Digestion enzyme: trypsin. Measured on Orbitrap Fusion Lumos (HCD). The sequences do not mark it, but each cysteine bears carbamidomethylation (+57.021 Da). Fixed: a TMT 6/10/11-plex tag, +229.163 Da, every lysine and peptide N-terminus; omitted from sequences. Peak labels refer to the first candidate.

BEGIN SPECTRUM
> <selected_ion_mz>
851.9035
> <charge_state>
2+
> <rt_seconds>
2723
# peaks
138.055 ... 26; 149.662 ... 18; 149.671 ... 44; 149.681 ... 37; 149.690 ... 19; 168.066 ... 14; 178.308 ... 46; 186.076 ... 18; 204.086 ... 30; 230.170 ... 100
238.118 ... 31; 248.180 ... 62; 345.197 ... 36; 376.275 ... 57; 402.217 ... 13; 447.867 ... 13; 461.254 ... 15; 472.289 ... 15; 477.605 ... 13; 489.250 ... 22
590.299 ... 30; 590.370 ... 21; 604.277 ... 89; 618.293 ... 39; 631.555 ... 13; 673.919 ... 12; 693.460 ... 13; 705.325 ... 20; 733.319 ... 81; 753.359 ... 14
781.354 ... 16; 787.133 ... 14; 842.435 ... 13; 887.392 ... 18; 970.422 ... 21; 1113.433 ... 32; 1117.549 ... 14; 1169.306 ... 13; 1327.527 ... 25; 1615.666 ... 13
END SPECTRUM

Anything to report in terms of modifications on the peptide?
No modification to report.

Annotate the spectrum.
230.170 -> cleaved tag, 345.197 -> b1, 376.275 -> y1, 402.217 -> b2, 461.254 -> a3, 489.250 -> b3, 590.299 -> a4, 590.370 -> y3, 618.293 -> b4, 753.359 -> a5, 781.354 -> b5, 1113.433 -> b8, 1327.527 -> b10

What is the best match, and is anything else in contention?
1) DGSEYGCDVDK - high

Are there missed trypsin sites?
None.